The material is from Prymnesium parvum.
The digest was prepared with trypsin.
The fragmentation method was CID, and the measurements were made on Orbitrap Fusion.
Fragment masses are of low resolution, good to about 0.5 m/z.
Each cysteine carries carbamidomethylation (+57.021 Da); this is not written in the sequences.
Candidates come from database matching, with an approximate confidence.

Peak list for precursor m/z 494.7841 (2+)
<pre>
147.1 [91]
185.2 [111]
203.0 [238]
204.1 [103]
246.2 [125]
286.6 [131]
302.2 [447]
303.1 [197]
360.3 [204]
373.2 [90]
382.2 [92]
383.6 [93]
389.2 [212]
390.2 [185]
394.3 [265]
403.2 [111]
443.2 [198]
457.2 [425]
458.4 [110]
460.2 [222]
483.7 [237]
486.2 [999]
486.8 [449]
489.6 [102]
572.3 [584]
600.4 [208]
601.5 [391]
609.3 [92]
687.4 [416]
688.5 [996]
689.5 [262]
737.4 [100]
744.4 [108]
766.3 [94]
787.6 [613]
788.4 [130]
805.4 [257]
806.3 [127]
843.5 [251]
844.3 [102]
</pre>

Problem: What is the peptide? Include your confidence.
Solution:
1) SDVSGAILVK (prob. 99%)

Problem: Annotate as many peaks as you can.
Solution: y1 147.1, b2-H2O 185.2, b2 203.0, y2 246.2, b3 302.2, b4 389.2, prec-H2O++ 486.2, y6 600.4, y7 687.4

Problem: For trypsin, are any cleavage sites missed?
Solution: Missed sites: 0.

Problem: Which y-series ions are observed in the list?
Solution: y1, y2, y6 and y7.

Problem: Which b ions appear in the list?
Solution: b2, b3 and b4.

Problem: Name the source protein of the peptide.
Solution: MHD domain-containing protein (AB1Y20_016613, A0AB34IAB7), residues 194 to 203.